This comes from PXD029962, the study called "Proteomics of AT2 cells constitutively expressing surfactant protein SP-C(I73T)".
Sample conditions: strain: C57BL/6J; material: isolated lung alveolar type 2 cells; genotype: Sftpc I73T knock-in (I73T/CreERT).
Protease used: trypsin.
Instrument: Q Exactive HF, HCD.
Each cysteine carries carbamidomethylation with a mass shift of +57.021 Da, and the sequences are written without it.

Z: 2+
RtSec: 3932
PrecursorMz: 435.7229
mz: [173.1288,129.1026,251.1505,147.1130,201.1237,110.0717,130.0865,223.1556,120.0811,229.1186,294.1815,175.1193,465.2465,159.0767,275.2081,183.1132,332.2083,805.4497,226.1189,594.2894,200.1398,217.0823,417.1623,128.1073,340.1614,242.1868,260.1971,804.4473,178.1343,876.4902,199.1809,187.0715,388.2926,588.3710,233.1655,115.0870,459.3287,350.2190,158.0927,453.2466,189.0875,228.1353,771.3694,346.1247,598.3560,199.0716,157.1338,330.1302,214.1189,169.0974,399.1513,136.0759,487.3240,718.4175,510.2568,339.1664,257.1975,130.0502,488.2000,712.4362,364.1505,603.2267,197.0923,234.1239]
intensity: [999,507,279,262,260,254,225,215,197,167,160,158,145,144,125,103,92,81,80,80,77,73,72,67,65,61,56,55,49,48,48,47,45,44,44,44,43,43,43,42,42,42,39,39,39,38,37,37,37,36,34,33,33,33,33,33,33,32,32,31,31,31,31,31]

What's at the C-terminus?
Residue: lysine (K).

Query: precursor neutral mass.
869.431 Da = 2 × (m/z − 1.00728).

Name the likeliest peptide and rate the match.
{"VNFTDFK": "almost certain"}

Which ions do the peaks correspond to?
129.1026 = y1-H2O, 147.1130 = y1, 130.0865 = y1-NH3, 120.0811 = imm F, 294.1815 = y2, 771.3694 = y6, 214.1189 = b2, 510.2568 = y4, 197.0923 = b2-NH3